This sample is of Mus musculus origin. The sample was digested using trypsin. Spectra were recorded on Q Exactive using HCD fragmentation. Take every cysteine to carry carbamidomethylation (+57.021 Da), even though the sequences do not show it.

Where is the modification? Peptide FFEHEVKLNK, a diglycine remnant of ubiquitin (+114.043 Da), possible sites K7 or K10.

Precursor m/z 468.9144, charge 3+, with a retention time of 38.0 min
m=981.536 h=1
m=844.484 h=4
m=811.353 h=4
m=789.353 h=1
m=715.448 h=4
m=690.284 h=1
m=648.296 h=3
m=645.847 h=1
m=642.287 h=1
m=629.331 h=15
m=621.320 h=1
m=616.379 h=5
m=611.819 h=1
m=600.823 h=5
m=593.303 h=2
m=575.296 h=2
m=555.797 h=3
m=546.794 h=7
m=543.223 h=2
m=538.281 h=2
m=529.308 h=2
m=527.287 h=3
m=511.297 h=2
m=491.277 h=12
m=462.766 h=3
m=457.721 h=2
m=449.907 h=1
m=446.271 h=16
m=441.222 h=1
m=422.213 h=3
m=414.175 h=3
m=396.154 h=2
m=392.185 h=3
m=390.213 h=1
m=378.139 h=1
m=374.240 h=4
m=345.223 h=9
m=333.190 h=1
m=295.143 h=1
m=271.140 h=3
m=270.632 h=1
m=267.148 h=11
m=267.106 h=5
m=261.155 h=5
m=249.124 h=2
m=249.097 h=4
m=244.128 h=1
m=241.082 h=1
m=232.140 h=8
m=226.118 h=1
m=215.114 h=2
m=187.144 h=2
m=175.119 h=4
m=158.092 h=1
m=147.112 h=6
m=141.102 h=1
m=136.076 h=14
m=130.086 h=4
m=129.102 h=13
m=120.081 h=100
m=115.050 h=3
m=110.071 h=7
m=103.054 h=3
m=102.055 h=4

K7 fits y1 at 147.112 and y3 at 374.240; the alternative, K10, fails to. K7 carries the modification: FFEHEVK[+114.0429]LNK.

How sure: 0.99
Assignments: [(102.055, "E immonium"), (110.071, "H immonium"), (120.081, "F immonium"), (129.102, "y1-H2O"), (130.086, "y1-NH3"), (147.112, "y1"), (244.128, "y2-NH3"), (249.097, "int. EH-H2O"), (261.155, "y2"), (267.106, "int. EH"), (267.148, "a2"), (295.143, "b2"), (374.240, "y3"), (414.175, "int. FEH"), (491.277, "y7^2"), (543.223, "int. FEHE"), (546.794, "y8-H2O^2"), (555.797, "y8^2"), (616.379, "y4"), (629.331, "y9^2"), (690.284, "b5"), (715.448, "y5"), (789.353, "b6"), (844.484, "y6"), (981.536, "y7")]